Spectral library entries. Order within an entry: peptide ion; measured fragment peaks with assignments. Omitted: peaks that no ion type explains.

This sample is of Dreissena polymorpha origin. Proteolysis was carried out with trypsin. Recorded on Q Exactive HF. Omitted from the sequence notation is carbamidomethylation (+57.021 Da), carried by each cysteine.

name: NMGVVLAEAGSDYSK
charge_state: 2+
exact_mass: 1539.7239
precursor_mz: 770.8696
peaks:
  129.102: 309  # y1-H2O
  136.075: 171  # Y immonium
  147.113: 129  # y1
  185.165: 181  # int(VL-CO)
  199.144: 34  # int(VV)
  213.160: 131  # int(VL)
  218.095: 375  # a2
  229.064: 50  # b2-NH3
  234.145: 63  # y2
  246.091: 999  # b2
  256.165: 119  # int(GVV)
  286.084: 43  # b3-NH3
  288.137: 121  # int(MGV)
  303.112: 795  # b3
  331.126: 41  # int(AGSD)
  374.185: 196  # a4
  385.155: 67  # b4-NH3
  397.209: 242  # y3
  402.180: 330  # b4
  512.235: 124  # y4
  599.270: 54  # y5
  656.292: 297  # y6
  727.327: 355  # y7
  838.358: 69  # y8-H2O
  856.369: 154  # y8
  927.402: 533  # y9
  1040.494: 402  # y10
  1139.559: 391  # y11
Certainty: 0.99

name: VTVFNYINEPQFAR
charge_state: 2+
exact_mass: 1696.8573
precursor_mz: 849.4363
peaks:
  120.081: 311  # F immonium
  136.076: 110  # Y immonium
  158.092: 28  # y1-NH3
  173.129: 232  # a2
  175.119: 194  # y1
  183.113: 437  # b2-H2O
  201.123: 331  # b2
  219.150: 136  # int(VF-CO)
  226.118: 102  # int(PQ)
  246.156: 96  # y2
  247.145: 72  # int(VF)
  250.119: 80  # int(NY-CO)
  262.118: 322  # int(FN)
  278.114: 81  # int(NY)
  282.181: 564  # b3-H2O
  300.192: 75  # b3
  330.183: 25  # int(TVF-H2O)
  348.191: 52  # int(TVF)
  361.188: 101  # int(VFN)
  373.188: 31  # int(PQF)
  391.198: 34  # int(NYI)
  393.223: 81  # y3
  425.180: 128  # int(FNY)
  444.222: 73  # int(PQFA)
  462.234: 31  # int(TVFN)
  524.249: 55  # int(VFNY)
  544.278: 94  # b5-NH3
  601.312: 120  # y5-NH3
  618.336: 999  # y5
  724.361: 33  # b6
  729.372: 83  # y6-H2O
  747.382: 202  # y6
  844.389: 91  # y7-NH3
  861.421: 883  # y7
  957.486: 57  # y8-NH3
  974.504: 905  # y8
  1137.571: 490  # y9
  1234.585: 71  # y10-NH3
  1251.611: 637  # y10
  1381.659: 65  # y11-NH3
  1398.681: 463  # y11
Certainty: 0.99

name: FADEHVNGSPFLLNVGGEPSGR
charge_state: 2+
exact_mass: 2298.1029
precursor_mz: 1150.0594
peaks:
  175.119: 65  # y1
  209.140: 70  # int(HV-CO)
  232.141: 38  # y2
  237.135: 89  # int(HV)
  249.098: 70  # int(EH-H2O)
  267.109: 176  # int(EH)
  334.139: 63  # b3
  382.135: 70  # int(DEH)
  399.201: 87  # y4-NH3
  416.225: 585  # y4
  463.181: 49  # b4
  572.247: 423  # a5
  582.231: 56  # b5-H2O
  600.241: 671  # b5
  602.292: 77  # y6
  659.311: 419  # y7
  671.316: 250  # a6
  681.298: 38  # b6-H2O
  699.310: 528  # b6
  758.381: 168  # y8
  813.352: 153  # b7
  855.394: 46  # y9-NH3
  870.375: 96  # b8
  872.422: 353  # y9
  918.972: 78  # y18²⁺
  919.476: 99  # y18²⁺ 13C
  929.414: 45  # a9
  939.395: 175  # b9-H2O
  957.405: 226  # b9
  985.505: 261  # y10
  1098.589: 152  # y11
  1141.049: 44  # prec-H2O²⁺
  1141.552: 133  # prec-NH3²⁺
  1201.534: 58  # b11
  1245.656: 54  # y12
  1314.607: 55  # b12
  1325.695: 41  # y13-NH3
  1342.712: 999  # y13
  1427.692: 56  # b13
  1429.741: 219  # y14
  1486.767: 422  # y15
  1541.739: 49  # b14
  1583.782: 134  # y16-NH3
  1600.809: 903  # y16
  1640.801: 48  # b15
  1682.856: 67  # y17-NH3
  1699.874: 391  # y17
Certainty: 0.99

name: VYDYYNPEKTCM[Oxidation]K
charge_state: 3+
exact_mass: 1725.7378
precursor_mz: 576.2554
peaks:
  129.102: 178  # y1-H2O
  130.086: 19  # y1-NH3
  133.043: 22  # C(cam) immonium
  136.076: 999  # Y immonium
  147.113: 45  # y1
  235.144: 246  # a2
  263.140: 15  # b2
  278.114: 62  # y4²⁺
  294.146: 15  # y2
  341.145: 19  # int(NPE)
  355.198: 40  # int(PEK)
  378.167: 19  # b3
  390.180: 20  # y3-CH4SO
  423.212: 18  # y7-CH4SO²⁺
  442.162: 61  # int(YDY)
  454.178: 14  # y3
  455.213: 67  # y7²⁺
  491.227: 63  # y4-CH4SO
  555.225: 51  # y4
  683.323: 20  # y5
  763.313: 15  # int(PEKTCM[Oxidation])
  845.419: 185  # y7-CH4SO
  909.415: 159  # y7
  959.464: 55  # y8-CH4SO
  1023.452: 46  # y8
  1122.521: 20  # y9-CH4SO
Certainty: 0.99